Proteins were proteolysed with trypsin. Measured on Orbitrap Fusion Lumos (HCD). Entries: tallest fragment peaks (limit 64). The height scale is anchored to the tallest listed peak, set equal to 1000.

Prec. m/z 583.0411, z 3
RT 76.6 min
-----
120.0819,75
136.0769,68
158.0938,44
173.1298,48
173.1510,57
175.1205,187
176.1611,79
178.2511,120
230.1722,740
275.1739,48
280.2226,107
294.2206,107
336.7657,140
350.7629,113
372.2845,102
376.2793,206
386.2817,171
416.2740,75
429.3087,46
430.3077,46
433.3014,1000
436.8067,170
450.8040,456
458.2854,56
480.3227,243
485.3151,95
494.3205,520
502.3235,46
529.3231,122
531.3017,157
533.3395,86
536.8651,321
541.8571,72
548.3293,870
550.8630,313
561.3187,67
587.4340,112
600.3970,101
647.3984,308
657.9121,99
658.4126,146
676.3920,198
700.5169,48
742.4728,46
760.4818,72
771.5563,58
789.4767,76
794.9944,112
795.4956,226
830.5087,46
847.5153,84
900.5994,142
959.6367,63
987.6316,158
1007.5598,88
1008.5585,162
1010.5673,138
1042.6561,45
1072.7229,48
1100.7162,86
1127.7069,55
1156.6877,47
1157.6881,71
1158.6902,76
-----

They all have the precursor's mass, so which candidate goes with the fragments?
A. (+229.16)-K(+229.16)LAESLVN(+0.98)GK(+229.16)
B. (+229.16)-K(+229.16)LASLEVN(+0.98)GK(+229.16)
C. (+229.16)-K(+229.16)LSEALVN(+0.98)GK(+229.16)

(+229.16)-K(+229.16)LAESLVN(+0.98)GK(+229.16), choice A.

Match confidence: very high
Peak annotations:
ion	m/z
cleaved tag	230.1722
b_1(2+)	294.2206
b_2(2+)	350.7629
y_1	376.2793
b_3(2+)	386.2817
y_2-NH3	416.2740
y_2	433.3014
b_4(2+)	450.8040
b_5-H2O(2+)	485.3151
b_5(2+)	494.3205
y_3-NH3	531.3017
b_6-H2O(2+)	541.8571
y_3	548.3293
b_6(2+)	550.8630
b_1	587.4340
b_7(2+)	600.3970
y_4	647.3984
b_8(2+)	657.9121
b_8(2+) M+1	658.4126
b_2	700.5169
y_5	760.4818
b_3	771.5563
y_6	847.5153
b_4	900.5994
a_5	959.6367
b_5	987.6316
a_6	1072.7229
b_6	1100.7162